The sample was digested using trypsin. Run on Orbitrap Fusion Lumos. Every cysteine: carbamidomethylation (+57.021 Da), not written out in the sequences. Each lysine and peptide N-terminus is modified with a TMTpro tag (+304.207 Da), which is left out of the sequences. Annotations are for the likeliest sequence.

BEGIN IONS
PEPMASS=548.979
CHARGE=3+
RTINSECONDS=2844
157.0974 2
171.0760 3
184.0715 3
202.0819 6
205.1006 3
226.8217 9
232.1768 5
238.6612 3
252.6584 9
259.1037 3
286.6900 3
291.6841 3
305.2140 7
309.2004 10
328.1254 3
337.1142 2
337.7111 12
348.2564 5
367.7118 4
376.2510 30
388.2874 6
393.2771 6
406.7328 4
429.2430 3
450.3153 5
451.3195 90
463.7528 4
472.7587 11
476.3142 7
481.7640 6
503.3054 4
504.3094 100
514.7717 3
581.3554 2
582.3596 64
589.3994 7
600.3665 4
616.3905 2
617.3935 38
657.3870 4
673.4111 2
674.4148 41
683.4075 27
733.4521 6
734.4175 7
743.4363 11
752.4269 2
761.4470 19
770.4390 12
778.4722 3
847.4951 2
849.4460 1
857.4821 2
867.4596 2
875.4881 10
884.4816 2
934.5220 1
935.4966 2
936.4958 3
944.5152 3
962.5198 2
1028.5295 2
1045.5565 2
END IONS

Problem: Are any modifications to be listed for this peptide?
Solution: The answer is no.

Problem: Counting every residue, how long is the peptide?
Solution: It contains 10 residues.

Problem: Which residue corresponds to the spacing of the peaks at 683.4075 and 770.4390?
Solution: Gap: 87.0315 | Match: serine (S) | Residue mass: 87.0320

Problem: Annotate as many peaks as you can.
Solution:
m/z 451.3195: y1 +K
m/z 582.3596: y2 +M
m/z 291.6841: y2 2+
m/z 683.4075: y3 +T
m/z 770.4390: y4 +S
m/z 884.4816: y5 +N
m/z 1028.5295: y7 +GS
m/z 514.7717: y7 2+
m/z 376.2510: b1 +A
m/z 504.3094: b2 +Q
m/z 617.3935: b3 +L
m/z 674.4148: b4 +G
m/z 761.4470: b5 +S
m/z 875.4881: b6 +N
m/z 962.5198: b7 +S
m/z 752.4269: y4-H2O
m/z 867.4596: y5-NH3
m/z 600.3665: b3-NH3
m/z 657.3870: b4-NH3
m/z 743.4363: b5-H2O
m/z 857.4821: b6-H2O
m/z 944.5152: b7-H2O
m/z 1045.5565: b8-H2O
m/z 348.2564: a1
m/z 476.3142: a2
m/z 589.3994: a3
m/z 733.4521: a5
m/z 847.4951: a6
m/z 934.5220: a7
m/z 184.0715: SN-H2O internal
m/z 202.0819: SN internal
m/z 259.1037: GSN internal
m/z 305.2140: whole tag

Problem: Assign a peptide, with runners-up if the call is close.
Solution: AQLGSNSTMK (confident)